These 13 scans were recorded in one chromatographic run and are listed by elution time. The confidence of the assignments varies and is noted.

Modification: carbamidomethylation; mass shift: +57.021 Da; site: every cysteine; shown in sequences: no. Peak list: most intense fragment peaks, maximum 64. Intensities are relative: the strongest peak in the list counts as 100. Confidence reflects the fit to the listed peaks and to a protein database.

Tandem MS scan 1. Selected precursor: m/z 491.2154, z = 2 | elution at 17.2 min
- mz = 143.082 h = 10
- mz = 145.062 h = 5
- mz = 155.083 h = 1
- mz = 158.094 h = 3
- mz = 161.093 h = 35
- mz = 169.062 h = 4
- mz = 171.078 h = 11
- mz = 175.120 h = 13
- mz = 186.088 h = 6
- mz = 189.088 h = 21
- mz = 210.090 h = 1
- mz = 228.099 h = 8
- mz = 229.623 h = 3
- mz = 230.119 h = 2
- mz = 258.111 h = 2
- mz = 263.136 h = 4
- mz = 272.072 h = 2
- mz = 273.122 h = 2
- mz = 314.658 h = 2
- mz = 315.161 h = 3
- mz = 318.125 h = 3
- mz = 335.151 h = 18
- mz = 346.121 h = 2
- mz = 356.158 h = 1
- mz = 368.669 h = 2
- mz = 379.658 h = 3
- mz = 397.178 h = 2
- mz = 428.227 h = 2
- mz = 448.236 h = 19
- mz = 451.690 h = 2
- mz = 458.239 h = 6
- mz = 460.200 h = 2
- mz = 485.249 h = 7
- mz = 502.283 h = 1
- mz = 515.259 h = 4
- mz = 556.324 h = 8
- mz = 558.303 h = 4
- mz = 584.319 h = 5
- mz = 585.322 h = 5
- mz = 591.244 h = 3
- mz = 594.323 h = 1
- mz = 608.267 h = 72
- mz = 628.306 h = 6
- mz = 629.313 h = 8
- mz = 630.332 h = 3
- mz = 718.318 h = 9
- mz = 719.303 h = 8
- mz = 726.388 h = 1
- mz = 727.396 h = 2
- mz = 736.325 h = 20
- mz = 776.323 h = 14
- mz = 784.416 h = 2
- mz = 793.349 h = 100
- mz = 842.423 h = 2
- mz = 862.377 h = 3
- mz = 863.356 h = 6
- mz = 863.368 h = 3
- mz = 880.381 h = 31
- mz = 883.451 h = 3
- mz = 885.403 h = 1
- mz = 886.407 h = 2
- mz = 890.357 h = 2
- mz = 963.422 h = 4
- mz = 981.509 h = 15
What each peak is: 175.120: y1 | 335.151: y2 | 448.236: y3 | 608.267: y4 | 736.325: y5 | 368.669: y5 2+ | 793.349: y6 | 397.178: y6 2+ | 880.381: y7 | 189.088: b2 | 158.094: y1-NH3 | 318.125: y2-NH3 | 591.244: y4-NH3 | 719.303: y5-NH3 | 776.323: y6-NH3 | 862.377: y7-H2O | 863.356: y7-NH3 | 171.078: b2-H2O | 228.099: b3-H2O | 356.158: b4-H2O | 161.093: a2 | 145.062: int. SG | 186.088: int. GQ | 273.122: int. SGQ | 346.121: int. GQC
Best match: TSGQCLCR 99%
PTMs: only the fixed ones; Calculated mass: 980.4168 Da; Protein: Laminin subunit beta-2 (LAMB2, P55268); Species: Homo sapiens; Observed mass: 980.416 Da

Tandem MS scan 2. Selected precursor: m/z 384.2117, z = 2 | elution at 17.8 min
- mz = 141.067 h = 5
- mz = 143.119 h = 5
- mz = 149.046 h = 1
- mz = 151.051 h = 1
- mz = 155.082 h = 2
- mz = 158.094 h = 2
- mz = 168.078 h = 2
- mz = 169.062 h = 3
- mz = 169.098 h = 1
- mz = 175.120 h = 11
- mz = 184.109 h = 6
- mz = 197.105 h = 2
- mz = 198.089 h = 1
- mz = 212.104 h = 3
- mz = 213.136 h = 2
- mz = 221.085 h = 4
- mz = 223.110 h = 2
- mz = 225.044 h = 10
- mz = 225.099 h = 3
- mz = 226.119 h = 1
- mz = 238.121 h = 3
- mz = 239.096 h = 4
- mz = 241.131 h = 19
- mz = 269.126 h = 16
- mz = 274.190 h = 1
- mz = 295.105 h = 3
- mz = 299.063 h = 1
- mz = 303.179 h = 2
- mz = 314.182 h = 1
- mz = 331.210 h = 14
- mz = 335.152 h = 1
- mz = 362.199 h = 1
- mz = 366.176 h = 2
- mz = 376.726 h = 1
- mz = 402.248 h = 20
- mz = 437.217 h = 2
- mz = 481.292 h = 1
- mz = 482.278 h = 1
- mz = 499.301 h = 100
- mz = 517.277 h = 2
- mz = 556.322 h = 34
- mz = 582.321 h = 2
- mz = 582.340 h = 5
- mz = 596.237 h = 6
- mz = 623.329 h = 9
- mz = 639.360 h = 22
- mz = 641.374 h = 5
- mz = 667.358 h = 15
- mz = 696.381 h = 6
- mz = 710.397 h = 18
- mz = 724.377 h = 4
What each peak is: 175.120: y1 | 303.179: y2 | 402.248: y3 | 499.301: y4 | 556.322: y5 | 710.397: y7 | 212.104: b3 | 269.126: b4 | 366.176: b5 | 158.094: y1-NH3 | 481.292: y4-H2O | 482.278: y4-NH3 | 184.109: a3 | 241.131: a4 | 155.082: int. GP
Best match: GGPGPVQR 80%; alternatively PNGPNLR 15%
Different peptides fit this precursor.
Observed mass: 766.409 Da

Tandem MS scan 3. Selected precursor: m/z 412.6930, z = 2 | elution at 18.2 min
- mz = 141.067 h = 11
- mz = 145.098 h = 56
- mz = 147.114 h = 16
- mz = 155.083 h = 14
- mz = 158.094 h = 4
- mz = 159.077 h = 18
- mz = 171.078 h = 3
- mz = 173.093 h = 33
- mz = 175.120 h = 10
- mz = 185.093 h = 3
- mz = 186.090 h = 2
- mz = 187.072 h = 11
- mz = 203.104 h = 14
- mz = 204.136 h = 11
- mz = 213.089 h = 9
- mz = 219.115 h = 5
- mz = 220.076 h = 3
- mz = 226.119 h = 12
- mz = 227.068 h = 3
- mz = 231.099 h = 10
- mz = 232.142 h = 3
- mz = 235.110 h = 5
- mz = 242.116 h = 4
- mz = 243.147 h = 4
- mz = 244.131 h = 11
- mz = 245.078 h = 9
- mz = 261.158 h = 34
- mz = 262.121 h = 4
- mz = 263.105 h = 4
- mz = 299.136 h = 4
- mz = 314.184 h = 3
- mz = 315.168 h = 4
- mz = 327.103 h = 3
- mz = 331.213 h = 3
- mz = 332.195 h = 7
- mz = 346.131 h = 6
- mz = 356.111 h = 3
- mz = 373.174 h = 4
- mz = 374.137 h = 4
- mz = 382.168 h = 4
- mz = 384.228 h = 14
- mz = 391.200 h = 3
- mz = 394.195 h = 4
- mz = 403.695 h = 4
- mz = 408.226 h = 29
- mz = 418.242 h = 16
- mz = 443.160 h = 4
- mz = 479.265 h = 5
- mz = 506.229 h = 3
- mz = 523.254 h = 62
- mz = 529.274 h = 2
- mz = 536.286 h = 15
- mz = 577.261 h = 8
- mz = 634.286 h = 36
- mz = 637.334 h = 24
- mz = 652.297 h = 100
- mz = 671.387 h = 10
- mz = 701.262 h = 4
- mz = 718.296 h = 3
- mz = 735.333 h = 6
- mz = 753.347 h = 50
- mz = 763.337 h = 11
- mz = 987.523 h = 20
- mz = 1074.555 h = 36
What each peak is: 147.114: y1 | 261.158: y2 | 408.226: y3 | 523.254: y4 | 652.297: y5 | 753.347: y6 | 173.093: b2 | 243.147: y2-H2O | 244.131: y2-NH3 | 391.200: y3-NH3 | 506.229: y4-NH3 | 634.286: y5-H2O | 735.333: y6-H2O | 155.083: b2-H2O | 145.098: a2 | 203.104: int. TE-CO | 213.089: int. TE-H2O | 227.068: int. ED-H2O | 231.099: int. TE | 235.110: int. DF-CO | 245.078: int. ED | 262.121: int. FN | 263.105: int. DF
Best match: ATEDFNK 99%
PTMs: none; Calculated mass: 823.3712 Da; Protein: Fibrillin-1 (FBN1, P35555); Species: Homo sapiens; Observed mass: 823.371 Da

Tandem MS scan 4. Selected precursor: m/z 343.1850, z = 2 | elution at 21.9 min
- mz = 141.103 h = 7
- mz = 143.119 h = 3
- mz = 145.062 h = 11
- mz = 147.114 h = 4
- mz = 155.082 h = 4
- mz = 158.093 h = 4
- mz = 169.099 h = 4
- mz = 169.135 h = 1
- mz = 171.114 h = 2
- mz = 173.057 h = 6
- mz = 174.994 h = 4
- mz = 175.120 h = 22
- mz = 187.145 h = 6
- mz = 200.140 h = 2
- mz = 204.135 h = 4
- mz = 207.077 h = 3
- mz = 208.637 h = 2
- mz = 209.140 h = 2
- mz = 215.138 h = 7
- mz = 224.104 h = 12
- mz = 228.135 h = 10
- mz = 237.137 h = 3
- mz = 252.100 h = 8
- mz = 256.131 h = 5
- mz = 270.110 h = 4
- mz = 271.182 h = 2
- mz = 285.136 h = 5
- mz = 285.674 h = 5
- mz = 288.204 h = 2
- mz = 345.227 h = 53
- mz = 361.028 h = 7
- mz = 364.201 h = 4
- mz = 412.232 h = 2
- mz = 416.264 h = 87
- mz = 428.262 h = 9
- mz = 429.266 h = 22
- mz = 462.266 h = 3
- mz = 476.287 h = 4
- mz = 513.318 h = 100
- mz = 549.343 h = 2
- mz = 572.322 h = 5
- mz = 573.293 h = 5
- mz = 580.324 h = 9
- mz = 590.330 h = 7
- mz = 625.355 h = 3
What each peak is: 175.120: y1 | 288.204: y2 | 345.227: y3 | 416.264: y4 | 208.637: y4 2+ | 513.318: y5 | 285.674: y6 2+ | 173.057: b2 | 270.110: b3 | 158.093: y1-NH3 | 271.182: y2-NH3 | 252.100: b3-H2O | 145.062: a2 | 141.103: int. PA-CO | 143.119: int. GL-CO | 155.082: int. GP | 169.099: int. PA | 171.114: int. GL
Best match: DGPAGLR 99%
PTMs: none; Calculated mass: 684.3555 Da; Observed mass: 684.355 Da

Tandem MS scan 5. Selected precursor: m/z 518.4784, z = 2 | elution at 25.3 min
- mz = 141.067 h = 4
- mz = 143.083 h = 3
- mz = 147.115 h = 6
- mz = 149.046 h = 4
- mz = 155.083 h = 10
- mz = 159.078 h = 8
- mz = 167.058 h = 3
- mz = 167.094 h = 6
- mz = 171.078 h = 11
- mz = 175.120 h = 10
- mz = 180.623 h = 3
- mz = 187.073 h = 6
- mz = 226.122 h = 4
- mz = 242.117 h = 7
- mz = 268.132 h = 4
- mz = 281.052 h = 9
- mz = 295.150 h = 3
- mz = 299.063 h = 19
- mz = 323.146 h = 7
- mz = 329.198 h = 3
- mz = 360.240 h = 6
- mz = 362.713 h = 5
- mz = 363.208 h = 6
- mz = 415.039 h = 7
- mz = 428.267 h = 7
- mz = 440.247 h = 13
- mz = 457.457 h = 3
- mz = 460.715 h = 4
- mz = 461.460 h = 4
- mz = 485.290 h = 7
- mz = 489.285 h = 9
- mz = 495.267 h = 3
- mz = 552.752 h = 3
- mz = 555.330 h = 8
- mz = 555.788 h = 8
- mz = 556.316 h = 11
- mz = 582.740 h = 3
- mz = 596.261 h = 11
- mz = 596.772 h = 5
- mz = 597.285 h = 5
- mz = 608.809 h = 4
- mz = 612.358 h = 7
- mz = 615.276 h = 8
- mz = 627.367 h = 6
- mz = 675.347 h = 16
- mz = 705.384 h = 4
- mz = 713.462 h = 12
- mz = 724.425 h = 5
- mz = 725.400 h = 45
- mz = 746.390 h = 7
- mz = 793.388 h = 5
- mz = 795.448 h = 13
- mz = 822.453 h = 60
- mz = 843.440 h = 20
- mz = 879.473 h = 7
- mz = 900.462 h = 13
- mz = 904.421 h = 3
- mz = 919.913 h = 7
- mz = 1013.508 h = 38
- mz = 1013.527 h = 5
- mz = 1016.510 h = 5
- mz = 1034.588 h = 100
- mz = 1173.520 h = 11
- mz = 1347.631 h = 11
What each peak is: no assignments
Best match: unknown
Observed mass: 1034.942 Da

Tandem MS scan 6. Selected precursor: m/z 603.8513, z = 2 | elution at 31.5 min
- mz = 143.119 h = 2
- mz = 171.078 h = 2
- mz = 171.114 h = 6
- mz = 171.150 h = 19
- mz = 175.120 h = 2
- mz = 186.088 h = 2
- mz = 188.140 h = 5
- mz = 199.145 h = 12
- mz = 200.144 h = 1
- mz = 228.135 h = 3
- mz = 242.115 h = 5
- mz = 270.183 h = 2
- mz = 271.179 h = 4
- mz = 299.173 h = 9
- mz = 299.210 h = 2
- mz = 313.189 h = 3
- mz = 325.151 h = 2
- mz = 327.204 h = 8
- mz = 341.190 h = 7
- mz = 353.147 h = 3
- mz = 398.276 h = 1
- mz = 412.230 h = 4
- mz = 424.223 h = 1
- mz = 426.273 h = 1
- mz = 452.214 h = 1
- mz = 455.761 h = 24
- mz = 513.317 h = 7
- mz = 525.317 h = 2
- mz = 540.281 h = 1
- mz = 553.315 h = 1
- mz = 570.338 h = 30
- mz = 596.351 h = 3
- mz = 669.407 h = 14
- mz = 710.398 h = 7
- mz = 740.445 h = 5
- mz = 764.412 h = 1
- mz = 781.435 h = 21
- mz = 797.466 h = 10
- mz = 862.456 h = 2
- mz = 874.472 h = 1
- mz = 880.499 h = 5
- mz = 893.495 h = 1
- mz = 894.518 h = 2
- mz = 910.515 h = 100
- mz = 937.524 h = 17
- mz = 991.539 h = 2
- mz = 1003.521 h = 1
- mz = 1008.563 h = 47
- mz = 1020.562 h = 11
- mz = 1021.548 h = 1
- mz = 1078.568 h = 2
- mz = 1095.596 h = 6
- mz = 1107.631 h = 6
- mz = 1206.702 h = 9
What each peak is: 175.120: y1 | 781.435: y6 | 894.518: y7 | 1008.563: y9 | 1107.631: y10 | 199.145: b2 | 313.189: b4 | 426.273: b5 | 669.407: b7 | 271.179: y2-NH3 | 764.412: y6-NH3 | 991.539: y9-NH3 | 171.150: a2 | 398.276: a5 | 1206.702: p | 228.135: int. GGI | 327.204: int. VGGI
Best match: VVGGIRSSYIR 70%
Observed mass: 1205.688 Da

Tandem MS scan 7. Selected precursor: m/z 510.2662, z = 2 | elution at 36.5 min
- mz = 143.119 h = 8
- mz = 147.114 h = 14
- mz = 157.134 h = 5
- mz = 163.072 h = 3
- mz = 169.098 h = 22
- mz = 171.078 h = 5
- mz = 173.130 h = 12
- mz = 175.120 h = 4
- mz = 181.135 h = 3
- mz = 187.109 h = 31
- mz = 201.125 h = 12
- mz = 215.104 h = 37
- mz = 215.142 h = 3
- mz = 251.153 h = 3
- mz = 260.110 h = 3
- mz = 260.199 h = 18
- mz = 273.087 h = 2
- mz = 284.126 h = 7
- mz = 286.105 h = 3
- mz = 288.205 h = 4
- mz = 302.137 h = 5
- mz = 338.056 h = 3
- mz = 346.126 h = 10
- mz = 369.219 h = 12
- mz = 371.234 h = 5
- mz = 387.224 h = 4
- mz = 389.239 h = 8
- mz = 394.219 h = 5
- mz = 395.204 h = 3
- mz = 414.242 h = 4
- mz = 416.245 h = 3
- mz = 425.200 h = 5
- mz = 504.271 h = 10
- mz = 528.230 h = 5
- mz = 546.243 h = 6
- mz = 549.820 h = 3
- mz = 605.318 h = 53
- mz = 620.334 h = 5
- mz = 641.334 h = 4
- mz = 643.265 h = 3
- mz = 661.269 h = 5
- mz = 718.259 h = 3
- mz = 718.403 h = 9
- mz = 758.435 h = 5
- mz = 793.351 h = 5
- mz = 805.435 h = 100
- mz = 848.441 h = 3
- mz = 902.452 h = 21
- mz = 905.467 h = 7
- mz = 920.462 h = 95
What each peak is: 147.114: y1 | 260.199: y2 | 389.239: y3 | 504.271: y4 | 605.318: y5 | 718.403: y6 | 805.435: y7 | 920.462: y8 | 215.104: b2 | 302.137: b3 | 371.234: y3-H2O | 394.219: y7-H2O 2+ | 902.452: y8-H2O | 284.126: b3-H2O | 187.109: a2 | 173.130: int. SL-CO | 201.125: int. SL | 215.142: int. LT | 346.126: int. TDE
Best match: VDSLTDEIK 99%
PTMs: none; Calculated mass: 1018.5183 Da; Protein: Keratin, type II cytoskeletal 72 (KRT72, Q14CN4); Species: Homo sapiens; Observed mass: 1018.518 Da

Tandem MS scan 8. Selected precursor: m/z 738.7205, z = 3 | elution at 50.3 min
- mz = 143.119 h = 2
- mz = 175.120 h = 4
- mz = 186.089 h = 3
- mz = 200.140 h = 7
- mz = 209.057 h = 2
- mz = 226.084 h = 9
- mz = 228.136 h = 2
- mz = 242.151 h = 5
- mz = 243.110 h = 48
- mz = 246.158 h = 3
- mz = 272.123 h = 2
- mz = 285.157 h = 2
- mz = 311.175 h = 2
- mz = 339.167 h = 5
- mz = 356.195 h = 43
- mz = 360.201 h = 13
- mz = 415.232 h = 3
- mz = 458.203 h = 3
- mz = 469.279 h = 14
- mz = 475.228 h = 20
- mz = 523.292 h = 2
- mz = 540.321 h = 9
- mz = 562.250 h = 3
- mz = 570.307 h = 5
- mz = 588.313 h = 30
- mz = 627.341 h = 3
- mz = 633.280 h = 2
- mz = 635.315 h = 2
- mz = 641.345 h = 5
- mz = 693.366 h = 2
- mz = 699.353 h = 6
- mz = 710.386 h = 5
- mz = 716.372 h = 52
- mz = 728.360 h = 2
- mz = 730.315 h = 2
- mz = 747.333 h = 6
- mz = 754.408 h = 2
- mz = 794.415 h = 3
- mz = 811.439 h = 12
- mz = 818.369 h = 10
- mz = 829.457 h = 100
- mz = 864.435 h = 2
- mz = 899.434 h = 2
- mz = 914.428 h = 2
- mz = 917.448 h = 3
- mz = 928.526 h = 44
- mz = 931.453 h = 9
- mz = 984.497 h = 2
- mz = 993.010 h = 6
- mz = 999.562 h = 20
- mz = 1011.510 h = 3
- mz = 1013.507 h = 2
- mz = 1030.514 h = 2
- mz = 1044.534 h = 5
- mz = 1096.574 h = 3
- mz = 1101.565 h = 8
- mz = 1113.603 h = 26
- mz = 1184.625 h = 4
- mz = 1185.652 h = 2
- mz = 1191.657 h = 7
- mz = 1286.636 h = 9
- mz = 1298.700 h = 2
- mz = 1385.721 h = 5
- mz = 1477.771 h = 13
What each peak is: 175.120: y1 | 246.158: y2 | 360.201: y3 | 475.228: y4 | 588.313: y5 | 716.372: y6 | 415.232: y7 2+ | 928.526: y8 | 999.562: y9 | 1113.603: y10 | 1184.625: y11 | 1298.700: y12 | 693.366: y13 2+ | 794.415: y15 2+ | 243.110: b2 | 356.195: b3 | 469.279: b4 | 540.321: b5 | 627.341: b6 | 829.457: b8 | 1030.514: b10 | 1101.565: b11 | 1286.636: b13 | 1385.721: b14 | 458.203: y4-NH3 | 570.307: y5-H2O | 699.353: y6-NH3 | 1096.574: y10-NH3 | 641.345: y12-NH3 2+ | 864.435: y17-H2O 2+ | 226.084: b2-NH3 | 339.167: b3-NH3 | 523.292: b5-NH3 | 710.386: b7-H2O | 811.439: b8-H2O | 1013.507: b10-NH3 | 186.089: int. NA | 242.151: int. QI | 285.157: int. NAV
Best match: NQIIASTTSNANAVLQIDNAR 99%
PTMs: none; Calculated mass: 2213.1400 Da; Protein: Keratin, type I cytoskeletal 25 (KRT25, Q7Z3Z0); Species: Homo sapiens; Observed mass: 2213.140 Da

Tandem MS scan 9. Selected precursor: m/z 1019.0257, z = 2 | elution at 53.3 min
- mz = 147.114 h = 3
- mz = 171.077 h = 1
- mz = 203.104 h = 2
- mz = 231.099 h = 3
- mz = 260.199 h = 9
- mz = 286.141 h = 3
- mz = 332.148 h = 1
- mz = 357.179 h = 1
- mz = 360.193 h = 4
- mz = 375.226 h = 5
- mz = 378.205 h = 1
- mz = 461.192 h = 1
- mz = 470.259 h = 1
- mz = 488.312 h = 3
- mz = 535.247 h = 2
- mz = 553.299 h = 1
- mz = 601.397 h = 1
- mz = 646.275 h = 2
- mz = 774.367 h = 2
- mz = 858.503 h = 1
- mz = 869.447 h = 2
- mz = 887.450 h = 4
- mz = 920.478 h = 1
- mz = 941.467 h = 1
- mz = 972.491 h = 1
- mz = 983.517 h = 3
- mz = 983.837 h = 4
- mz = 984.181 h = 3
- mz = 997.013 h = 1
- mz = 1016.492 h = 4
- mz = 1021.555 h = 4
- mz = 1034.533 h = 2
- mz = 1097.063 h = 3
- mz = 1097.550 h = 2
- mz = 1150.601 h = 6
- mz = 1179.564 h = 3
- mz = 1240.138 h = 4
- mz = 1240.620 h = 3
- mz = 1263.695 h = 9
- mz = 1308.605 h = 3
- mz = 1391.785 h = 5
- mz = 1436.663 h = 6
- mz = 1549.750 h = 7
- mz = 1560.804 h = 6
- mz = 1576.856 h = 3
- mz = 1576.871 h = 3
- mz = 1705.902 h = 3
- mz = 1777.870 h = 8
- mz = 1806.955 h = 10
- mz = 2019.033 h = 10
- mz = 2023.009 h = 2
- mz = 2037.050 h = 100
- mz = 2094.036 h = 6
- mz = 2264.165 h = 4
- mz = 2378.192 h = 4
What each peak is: 147.114: y1 | 260.199: y2 | 375.226: y3 | 488.312: y4 | 601.397: y5 | 858.503: y7 | 1021.555: y8 | 1150.601: y9 | 1263.695: y10 | 1391.785: y11 | 1576.856: y13 | 1705.902: y14 | 1806.955: y15 | 231.099: b2 | 332.148: b3 | 461.192: b4 | 646.275: b6 | 774.367: b7 | 887.450: b8 | 1016.492: b9 | 1179.564: b10 | 1308.605: b11 | 1436.663: b12 | 1549.750: b13 | 1777.870: b15 | 869.447: b8-H2O | 203.104: a2 | 2037.050: p | 535.247: int. LEYE
Best match: TETEGQKLEYEQLLDIK 99%
PTMs: none; Calculated mass: 2036.0314 Da; Observed mass: 2036.037 Da

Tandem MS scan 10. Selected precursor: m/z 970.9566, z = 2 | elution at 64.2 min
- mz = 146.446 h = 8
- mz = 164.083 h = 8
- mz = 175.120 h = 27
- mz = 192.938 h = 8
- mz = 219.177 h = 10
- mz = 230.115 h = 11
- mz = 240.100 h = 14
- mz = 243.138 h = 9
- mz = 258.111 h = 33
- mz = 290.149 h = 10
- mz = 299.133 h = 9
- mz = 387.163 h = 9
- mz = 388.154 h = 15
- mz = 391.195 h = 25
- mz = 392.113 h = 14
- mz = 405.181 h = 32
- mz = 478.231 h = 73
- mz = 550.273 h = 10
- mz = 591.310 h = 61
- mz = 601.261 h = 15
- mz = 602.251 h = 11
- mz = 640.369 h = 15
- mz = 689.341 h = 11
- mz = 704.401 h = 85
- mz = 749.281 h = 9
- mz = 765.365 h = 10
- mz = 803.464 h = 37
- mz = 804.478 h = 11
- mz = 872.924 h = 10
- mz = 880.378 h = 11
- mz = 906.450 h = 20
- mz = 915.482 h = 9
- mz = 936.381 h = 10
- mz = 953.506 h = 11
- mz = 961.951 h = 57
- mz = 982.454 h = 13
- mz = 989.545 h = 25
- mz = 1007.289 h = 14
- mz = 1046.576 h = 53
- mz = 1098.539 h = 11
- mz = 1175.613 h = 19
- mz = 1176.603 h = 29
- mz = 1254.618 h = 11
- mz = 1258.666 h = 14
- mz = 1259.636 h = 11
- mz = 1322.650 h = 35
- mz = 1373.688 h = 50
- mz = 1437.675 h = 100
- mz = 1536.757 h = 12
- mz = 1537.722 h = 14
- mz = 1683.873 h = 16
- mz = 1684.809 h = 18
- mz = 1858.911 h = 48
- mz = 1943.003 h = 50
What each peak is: 175.120: y1 | 290.149: y2 | 391.195: y3 | 478.231: y4 | 591.310: y5 | 704.401: y6 | 803.464: y7 | 989.545: y8 | 1046.576: y9 | 1175.613: y10 | 1322.650: y11 | 1437.675: y12 | 1536.757: y13 | 258.111: b2 | 405.181: b3 | 240.100: b2-H2O | 387.163: b3-H2O | 388.154: b3-NH3 | 601.261: b5-H2O | 602.251: b5-NH3 | 749.281: b6-NH3 | 230.115: a2 | 961.951: p-H2O 2+ | 392.113: int. DM(+15.99)E
Best match: QEFVDM(+15.99)EGWVLLSTDR 99%
PTMs: oxidation on M6; Calculated mass: 1939.8986 Da; Protein: Laminin subunit alpha-5 (LAMA5, O15230); Species: Homo sapiens; Observed mass: 1939.899 Da

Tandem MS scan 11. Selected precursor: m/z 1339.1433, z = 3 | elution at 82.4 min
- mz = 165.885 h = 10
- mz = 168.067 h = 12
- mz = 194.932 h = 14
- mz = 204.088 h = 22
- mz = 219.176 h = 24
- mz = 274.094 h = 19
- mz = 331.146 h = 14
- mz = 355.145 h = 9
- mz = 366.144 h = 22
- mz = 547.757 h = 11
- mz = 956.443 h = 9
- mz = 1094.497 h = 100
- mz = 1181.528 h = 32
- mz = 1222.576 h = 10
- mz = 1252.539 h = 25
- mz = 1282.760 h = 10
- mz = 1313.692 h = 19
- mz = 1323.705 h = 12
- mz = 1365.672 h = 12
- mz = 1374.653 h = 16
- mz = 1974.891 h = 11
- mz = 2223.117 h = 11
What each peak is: no assignments
Best match: not identified
Observed mass: 4014.408 Da

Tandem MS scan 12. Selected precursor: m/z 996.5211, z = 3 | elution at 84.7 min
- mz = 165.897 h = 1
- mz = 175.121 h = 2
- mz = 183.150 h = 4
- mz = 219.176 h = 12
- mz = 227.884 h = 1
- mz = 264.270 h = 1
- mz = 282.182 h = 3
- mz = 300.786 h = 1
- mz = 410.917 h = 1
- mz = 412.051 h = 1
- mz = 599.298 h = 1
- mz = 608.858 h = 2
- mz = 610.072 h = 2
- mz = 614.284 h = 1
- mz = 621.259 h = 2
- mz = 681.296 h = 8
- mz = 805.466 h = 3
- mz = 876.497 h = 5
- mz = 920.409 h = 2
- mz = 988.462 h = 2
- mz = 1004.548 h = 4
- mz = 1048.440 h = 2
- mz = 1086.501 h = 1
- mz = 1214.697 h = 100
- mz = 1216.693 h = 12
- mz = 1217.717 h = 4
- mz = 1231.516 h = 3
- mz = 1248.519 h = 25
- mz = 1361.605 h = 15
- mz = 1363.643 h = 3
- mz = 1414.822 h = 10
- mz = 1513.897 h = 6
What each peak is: 175.121: y1 | 805.466: y7 | 876.497: y8 | 1004.548: y9 | 1214.697: y11 | 1414.822: y13 | 1513.897: y14 | 1048.440: b10 | 1248.519: b12 | 1361.605: b13
Best match: AQNQGEGAYEAELIVSIPLQADFIGVVR 90%
PTMs: none; Calculated mass: 2986.5400 Da; Protein: Integrin alpha-V (ITGAV, P06756); Species: Homo sapiens; Observed mass: 2986.541 Da

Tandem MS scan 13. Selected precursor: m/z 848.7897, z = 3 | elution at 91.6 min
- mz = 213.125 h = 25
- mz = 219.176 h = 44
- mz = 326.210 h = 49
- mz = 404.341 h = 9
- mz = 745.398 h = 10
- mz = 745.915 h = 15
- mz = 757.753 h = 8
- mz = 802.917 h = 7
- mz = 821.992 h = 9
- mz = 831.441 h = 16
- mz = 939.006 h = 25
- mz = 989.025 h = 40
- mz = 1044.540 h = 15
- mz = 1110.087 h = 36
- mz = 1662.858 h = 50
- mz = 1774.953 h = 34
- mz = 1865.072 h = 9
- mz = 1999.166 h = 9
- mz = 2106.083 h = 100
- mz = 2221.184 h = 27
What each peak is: 745.398: y12 2+ | 802.917: y13 2+ | 831.441: y14 2+ | 1774.953: y15 | 989.025: y17 2+ | 2106.083: y18 | 1110.087: y19 2+ | 213.125: b2 | 326.210: b3 | 1044.540: y18-H2O 2+
Best match: (+42.01)-AVLLETTLGDVVIDLYTEERPR 90%
PTMs: acetylation on the N-terminus; Calculated mass: 2543.3483 Da; Protein: Peptidyl-prolyl cis-trans isomerase-like 4 (PPIL4, Q8WUA2); Species: Homo sapiens; Observed mass: 2543.347 Da

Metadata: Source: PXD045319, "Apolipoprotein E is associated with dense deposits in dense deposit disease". The material is from Homo sapiens. For digestion, trypsin was used.